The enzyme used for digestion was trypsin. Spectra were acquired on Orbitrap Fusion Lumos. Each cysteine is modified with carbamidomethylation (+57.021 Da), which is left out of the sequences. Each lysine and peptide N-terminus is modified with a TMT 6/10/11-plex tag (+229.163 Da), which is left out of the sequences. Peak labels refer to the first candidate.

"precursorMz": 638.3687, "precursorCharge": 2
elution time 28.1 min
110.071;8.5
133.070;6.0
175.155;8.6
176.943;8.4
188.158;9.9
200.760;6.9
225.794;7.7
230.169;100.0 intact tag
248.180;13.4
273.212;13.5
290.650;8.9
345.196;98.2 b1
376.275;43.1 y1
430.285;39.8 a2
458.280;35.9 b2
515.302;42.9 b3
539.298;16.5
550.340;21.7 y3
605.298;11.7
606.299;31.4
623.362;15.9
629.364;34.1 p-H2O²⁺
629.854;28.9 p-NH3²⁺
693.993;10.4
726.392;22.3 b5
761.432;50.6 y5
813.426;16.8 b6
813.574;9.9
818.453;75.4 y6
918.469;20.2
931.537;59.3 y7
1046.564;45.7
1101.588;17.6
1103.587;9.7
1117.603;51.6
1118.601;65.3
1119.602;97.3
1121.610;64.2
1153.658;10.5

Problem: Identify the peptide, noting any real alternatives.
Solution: DLGPNSSK, confident, 99%

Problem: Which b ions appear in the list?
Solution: b1, b2, b3, b5 and b6.

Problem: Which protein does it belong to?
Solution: Calpain-1 catalytic subunit (IARS1, A0ABI7ZY33), residues 158 to 165.